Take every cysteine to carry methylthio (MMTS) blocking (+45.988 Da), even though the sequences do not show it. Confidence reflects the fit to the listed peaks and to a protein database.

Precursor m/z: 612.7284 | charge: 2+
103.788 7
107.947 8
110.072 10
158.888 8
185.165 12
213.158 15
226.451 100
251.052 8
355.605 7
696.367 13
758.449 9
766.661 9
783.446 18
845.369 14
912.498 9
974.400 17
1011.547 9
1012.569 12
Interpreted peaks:
m/z 696.37: y6
m/z 845.37: y7 +C
m/z 974.40: y8 +E
m/z 251.05: b2 +CT
Rank 1: CTECTSVFSR, 90%
Mass error: -1.7 ppm | Cleavages seen: 3 of 9 | Protein match: Cytosolic Fe-S cluster assembly factor NUBP2 (NUBP2, Q9Y5Y2) | Organism: Homo sapiens | Peptide ends: one end was not made by the enzyme | Order taken from the database: C1-T2, T5-R10

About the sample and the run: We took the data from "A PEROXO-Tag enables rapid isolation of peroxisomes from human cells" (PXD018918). Organism of origin: Homo sapiens. Experimental condition: strain: HEK293T; material: whole-cell lysate; extract: none (whole-cell digest); pool: Control-PEROXO and HA-PEROXO cells combined, high pH fractionated. Protein digestion was performed with trypsin. Instrument: Q Exactive HF-X.